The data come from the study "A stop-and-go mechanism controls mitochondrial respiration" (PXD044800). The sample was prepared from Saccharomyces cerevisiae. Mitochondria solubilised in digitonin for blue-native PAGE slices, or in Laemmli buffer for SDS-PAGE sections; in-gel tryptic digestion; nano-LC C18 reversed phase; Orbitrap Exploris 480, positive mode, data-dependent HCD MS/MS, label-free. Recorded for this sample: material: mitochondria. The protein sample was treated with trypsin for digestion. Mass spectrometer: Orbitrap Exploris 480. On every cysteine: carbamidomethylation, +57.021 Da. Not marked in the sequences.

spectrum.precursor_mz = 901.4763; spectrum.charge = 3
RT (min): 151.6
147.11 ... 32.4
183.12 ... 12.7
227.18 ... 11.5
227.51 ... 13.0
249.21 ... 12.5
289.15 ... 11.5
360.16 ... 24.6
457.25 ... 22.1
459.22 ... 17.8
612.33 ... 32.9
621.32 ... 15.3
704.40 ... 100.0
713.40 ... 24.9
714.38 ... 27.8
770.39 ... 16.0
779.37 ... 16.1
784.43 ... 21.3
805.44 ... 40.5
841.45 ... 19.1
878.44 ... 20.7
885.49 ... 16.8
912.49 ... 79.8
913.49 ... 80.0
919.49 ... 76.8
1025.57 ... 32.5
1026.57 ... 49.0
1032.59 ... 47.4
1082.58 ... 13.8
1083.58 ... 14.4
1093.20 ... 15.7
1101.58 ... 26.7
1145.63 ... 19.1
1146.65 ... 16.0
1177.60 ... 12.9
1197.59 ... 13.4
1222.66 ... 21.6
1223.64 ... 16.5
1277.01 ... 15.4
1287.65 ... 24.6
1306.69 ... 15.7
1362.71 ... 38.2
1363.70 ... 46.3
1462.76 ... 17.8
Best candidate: no confident match